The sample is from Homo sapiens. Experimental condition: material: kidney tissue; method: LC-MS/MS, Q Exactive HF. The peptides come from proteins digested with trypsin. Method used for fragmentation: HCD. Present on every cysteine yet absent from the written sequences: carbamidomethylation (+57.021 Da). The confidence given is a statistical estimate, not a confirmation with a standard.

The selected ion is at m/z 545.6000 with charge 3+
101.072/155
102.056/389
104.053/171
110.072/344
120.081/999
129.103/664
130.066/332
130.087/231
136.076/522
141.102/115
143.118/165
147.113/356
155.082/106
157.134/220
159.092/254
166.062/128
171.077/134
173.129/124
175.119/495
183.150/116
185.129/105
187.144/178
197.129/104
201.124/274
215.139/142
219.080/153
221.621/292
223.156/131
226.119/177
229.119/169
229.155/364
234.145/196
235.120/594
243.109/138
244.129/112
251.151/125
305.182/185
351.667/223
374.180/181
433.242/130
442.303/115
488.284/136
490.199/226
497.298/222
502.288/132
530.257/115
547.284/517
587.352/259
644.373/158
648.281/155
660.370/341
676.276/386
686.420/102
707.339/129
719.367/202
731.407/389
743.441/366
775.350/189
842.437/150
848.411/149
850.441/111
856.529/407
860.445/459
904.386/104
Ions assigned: 101.072 Q immonium, 102.056 E immonium, 104.053 M immonium, 129.103 y1-H2O+, 130.087 y1-NH3+, 147.113 y1+, 159.092 W immonium, 219.080 a2+, 234.145 y2+, 305.182 y3+, 433.242 y4+, 490.199 b4+, 530.257 y5-NH3+, 547.284 y5+, 648.281 a5+, 660.370 y6+, 676.276 b5+, 731.407 y7+, 775.350 b6+, 842.437 y8-H2O+, 860.445 y8+, 904.386 b7+
Suggested sequence: DMKDWVEALNQASK
Confidence: 99%
Competing matches: nothing close
PTMs: none
Chemical formula: C70H111N19O24S
Monoisotopic mass: 1633.7770 Da
Mass error: +0.7 ppm
Cleavages seen: 10 of 13
Protein match: Pleckstrin homology domain-containing family A member 2 (PLEKHA2, Q9HB19)
Position in protein: 100-113
Protein's organism: Homo sapiens
Order taken from the database: D1-D4